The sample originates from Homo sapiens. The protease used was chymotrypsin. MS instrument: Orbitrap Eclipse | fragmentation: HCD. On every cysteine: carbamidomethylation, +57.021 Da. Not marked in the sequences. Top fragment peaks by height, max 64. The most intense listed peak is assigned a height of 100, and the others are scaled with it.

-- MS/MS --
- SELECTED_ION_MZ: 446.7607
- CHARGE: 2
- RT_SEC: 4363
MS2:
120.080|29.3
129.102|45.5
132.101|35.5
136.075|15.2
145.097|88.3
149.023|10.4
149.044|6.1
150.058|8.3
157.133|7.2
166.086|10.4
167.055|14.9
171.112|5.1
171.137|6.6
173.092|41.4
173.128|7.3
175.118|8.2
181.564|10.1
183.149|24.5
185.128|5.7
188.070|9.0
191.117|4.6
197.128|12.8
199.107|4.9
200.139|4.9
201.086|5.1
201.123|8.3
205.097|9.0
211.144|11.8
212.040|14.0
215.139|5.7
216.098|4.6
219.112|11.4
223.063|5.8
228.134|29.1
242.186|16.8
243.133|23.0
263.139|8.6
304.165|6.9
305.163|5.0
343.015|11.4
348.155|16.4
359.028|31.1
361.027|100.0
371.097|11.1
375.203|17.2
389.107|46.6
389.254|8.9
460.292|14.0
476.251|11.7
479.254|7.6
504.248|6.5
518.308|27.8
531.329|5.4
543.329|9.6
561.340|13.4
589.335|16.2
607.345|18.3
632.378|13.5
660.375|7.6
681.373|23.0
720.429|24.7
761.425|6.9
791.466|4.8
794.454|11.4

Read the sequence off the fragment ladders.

The 2+ precursor ion, m/z 446.7607, has neutral mass 891.507 Da.

y series, read from the C-terminus, starting from water plus a proton (19.018):
y1 132.101: +113.083 = L/I
y? 479.254: +347.153 = a gap of unknown composition
y? 607.345: +128.091 = K
y? 720.429: +113.084 = L/I
y? 791.466: +71.037 = A
From: last y ion; to: whole peptide (MH+); difference: 101.05 = T

From the N-terminus, the b series, with one proton (1.007) as its origin:
b2 173.092: +172.085 = a gap that may be A + T (this step gives no order)
b? 561.340: +388.248 = a gap of unknown composition
b? 632.378: +71.038 = A
b? 761.425: +129.047 = E
From the last b ion up to MH+ less water: 113.08 = L/I

Between the cleavages of b 561.340 and y 479.254, by the precursor mass: 147.07 = F

Match: TALKFAEL, calculated mass 891.507 Da. The masses do not tell L from I, so that choice is not read from the ladders.

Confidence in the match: very strong, 99%
Ion assignments: 132.101: y1, 479.254: y4, 607.345: y5, 720.429: y6, 791.466: y7, 173.092: b2, 561.340: b5, 632.378: b6, 761.425: b7, 243.133: y2-H2O, 589.335: y5-H2O, 543.329: b5-H2O, 145.097: a2, 348.155: int. FAE, 389.254: int. LKF, 460.292: int. ALKF, 476.251: int. KFAE, 120.080: imm(F)